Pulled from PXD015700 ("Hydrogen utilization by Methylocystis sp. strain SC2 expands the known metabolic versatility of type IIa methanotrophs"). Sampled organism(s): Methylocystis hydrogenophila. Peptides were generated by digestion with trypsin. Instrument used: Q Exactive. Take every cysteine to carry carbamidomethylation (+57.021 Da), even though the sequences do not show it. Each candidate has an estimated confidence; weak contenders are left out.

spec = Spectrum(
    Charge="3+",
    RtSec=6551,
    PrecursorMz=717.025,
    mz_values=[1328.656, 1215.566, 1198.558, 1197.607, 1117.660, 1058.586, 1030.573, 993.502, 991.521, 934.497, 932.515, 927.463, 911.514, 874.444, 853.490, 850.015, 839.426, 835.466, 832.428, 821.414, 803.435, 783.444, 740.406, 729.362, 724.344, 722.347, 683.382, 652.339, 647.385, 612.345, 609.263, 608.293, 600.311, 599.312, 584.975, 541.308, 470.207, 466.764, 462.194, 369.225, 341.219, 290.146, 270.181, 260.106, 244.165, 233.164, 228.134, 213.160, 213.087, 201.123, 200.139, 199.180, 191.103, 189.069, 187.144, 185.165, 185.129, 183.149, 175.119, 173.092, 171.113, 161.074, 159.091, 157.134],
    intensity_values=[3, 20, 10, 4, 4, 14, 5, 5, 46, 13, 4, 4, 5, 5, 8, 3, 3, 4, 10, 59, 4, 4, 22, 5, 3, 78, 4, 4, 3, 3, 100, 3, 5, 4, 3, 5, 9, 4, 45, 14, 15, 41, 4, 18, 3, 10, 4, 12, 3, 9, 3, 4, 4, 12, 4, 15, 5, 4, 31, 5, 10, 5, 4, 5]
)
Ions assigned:
175.12: y1 +R
290.15: y2 +D
462.19: y4 +GD
609.26: y5 +F
722.35: y6 +I
821.41: y7 +V
934.50: y8 +I
991.52: y9 +G
189.07: b2 +GM
260.11: b3 +A
729.36: b7
1215.57: b12
1328.66: b13 +I
470.21: b5-17
161.07: a2
157.13: int(AL-28)
171.11: int(GI)
185.13: int(AL)
185.17: int(IV-28)
200.14: int(LN-28)
213.16: int(IV)
228.13: int(LN)
270.18: int(VGI)
341.22: int(LNL)
Candidate sequences:
  GMALNLETDNVGIVIFGDDR	0.99
Modifications: none
Chemical formula: C92H149N25O32S
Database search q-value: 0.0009
Protein: ATP synthase subunit alpha (atpA, A0A3G8M7C4)
Protein positions: 61-80
Residues whose order the peaks leave open: G1-M2, L4-E7, T8-V11, G17-D18